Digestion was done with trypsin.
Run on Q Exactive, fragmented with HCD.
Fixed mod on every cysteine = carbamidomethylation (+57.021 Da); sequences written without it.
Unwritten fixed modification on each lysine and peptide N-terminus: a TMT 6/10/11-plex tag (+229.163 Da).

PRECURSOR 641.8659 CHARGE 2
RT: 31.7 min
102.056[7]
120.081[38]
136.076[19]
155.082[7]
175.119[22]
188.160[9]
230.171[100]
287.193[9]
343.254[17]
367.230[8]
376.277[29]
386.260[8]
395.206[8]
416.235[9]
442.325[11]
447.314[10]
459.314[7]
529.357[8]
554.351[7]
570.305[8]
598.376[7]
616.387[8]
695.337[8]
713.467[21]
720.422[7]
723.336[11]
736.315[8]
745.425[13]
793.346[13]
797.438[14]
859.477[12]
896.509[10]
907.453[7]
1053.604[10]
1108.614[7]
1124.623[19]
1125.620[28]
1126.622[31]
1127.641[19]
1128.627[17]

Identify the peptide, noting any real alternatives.
GEFCIAK (firm)

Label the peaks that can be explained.
y1 +K: 376.277
y2 +A: 447.314
b1 +G: 287.193
b2 +E: 416.235
b4 +FC: 723.336
b6 +IA: 907.453
a4: 695.337
imm(E): 102.056
imm(F): 120.081
tag ion: 230.171

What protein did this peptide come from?
Staphylococcal nuclease domain-containing protein 1 (SND1, Q7KZF4), residues 733 to 739.